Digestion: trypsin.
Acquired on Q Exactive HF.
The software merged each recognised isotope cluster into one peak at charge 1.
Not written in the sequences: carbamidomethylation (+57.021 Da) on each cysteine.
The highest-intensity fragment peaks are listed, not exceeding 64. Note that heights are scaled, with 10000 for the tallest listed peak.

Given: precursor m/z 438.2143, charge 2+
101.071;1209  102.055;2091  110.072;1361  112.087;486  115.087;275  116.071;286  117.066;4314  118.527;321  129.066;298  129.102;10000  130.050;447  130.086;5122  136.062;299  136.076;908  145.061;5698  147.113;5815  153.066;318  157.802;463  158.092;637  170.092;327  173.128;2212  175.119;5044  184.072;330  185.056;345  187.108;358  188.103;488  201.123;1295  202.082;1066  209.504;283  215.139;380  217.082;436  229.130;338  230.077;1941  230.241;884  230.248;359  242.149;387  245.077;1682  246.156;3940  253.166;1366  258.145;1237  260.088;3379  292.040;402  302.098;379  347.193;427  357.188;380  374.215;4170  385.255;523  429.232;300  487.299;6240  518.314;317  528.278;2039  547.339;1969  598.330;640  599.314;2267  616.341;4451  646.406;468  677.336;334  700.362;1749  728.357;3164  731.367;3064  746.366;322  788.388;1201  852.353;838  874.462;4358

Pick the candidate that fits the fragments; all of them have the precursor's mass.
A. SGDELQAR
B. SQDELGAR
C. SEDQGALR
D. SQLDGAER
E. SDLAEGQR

A.

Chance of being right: 99%
Fragment assignments: 487.299 = y4 | 145.061 = b2 | 175.119 = y1 | 616.341 = y5 | 117.066 = a2 | 374.215 = y3 | 246.156 = y2 | 260.088 = b3 | 731.367 = y6 | 599.314 = y5-NH3 | 102.055 = imm E | 245.077 = DE internal | 101.071 = imm Q | 788.388 = y7 | 598.330 = y5-H2O | 158.092 = y1-NH3 | 112.087 = imm R-NH3 | 217.082 = DE-CO internal | 242.149 = LQ internal | 357.188 = y3-NH3 | 302.098 = GDE internal | 229.130 = y2-NH3